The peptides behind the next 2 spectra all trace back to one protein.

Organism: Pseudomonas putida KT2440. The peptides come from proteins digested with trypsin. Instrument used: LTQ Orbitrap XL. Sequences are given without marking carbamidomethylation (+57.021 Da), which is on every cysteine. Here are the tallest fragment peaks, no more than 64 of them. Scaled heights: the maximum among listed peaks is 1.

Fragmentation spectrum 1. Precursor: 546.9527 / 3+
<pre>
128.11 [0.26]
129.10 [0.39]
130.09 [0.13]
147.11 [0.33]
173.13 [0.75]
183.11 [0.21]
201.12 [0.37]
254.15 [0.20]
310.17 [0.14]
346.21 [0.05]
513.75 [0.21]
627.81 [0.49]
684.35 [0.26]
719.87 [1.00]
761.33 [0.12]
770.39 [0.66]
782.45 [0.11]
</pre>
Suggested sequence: VTAIVEHKDANDAQK
Match confidence: 99%
Ions assigned:
147.11: y1+ +K
346.21: y3+ +AQ
761.33: y7+
513.75: y9++ +HK
627.81: y11++ +VE
684.35: y12++ +I
719.87: y13++ +A
770.39: y14++ +T
201.12: b2+ +VT
129.10: y1-H2O+
130.09: y1-NH3+
183.11: b2-H2O+
254.15: b3-H2O+
173.13: a2+

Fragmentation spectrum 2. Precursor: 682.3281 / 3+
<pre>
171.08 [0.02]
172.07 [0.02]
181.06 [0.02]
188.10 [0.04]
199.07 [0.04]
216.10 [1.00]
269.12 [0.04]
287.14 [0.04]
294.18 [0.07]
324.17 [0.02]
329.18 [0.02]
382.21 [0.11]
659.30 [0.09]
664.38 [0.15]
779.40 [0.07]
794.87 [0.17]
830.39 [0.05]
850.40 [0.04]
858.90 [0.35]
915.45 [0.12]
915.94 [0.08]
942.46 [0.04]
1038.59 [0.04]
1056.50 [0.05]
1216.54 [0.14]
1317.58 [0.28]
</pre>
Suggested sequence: TNIGAGTITCNYDGANKFK
Match confidence: 99%
Ions assigned:
294.18: y2+ +FK
664.38: y6+
779.40: y7+ +D
942.46: y8+ +Y
1056.50: y9+ +N
1216.54: y10+ +C
1317.58: y11+ +T
659.30: y11++
794.87: y14++ +GTI
830.39: y15++ +A
858.90: y16++ +G
915.45: y17++ +I
216.10: b2+ +TN
329.18: b3+ +I
199.07: b2-NH3+
188.10: a2+
287.14: internal-GAGT

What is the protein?
Bifunctional protein GlmU (glmU, Q88BX6).

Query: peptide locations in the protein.
VTAIVEHKDANDAQK (146-160), TNIGAGTITCNYDGANKFK (373-391).

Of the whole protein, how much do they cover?
The protein has 455 residues and they cover 34 of them (7%).